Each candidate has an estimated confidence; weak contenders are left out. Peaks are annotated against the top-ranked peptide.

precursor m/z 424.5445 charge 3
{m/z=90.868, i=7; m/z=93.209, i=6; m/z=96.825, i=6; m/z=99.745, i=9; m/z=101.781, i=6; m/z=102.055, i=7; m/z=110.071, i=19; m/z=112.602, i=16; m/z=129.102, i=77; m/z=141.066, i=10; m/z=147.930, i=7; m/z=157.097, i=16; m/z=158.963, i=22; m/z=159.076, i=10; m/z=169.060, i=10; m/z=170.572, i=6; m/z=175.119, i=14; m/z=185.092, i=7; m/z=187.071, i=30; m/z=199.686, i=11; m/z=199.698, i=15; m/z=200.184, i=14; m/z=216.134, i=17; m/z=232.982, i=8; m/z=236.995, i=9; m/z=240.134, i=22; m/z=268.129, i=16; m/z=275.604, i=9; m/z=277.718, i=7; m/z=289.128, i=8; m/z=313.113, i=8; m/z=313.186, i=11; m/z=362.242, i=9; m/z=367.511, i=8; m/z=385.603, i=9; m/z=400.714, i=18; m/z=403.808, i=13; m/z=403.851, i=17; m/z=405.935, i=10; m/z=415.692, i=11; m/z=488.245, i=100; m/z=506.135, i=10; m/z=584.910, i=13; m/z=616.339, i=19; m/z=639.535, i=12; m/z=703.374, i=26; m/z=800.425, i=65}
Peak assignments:
175.119 y1 +R
488.245 y4 +PSE
616.339 y5 +K
703.374 y6 +S
800.425 y7 +P
400.714 y7²⁺
187.071 b2 +EG
169.060 b2-H2O
268.129 b3-H2O
102.055 a1
159.076 a2
129.102 int. GV-CO
157.097 int. GV
185.092 int. PS
216.134 int. SK
313.186 int. PSK
Best candidate: EGVGEPSKPSER (99%)
Modifications: none | Calculated monoisotopic mass: 1270.6153 Da | Precursor error: -2.9 ppm | Intensity explained: 57% | Cleavages seen: 6 of 11 | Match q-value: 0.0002 | Taxon: Schistosoma mansoni | Neutral mass: 1270.612 Da

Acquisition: Taxonomy: Schistosoma mansoni. Sample details: material: esophageal fragment of adult worm; time: adult, 45 days after mouse infection. Protease: trypsin. Instrument used: Q Exactive HF.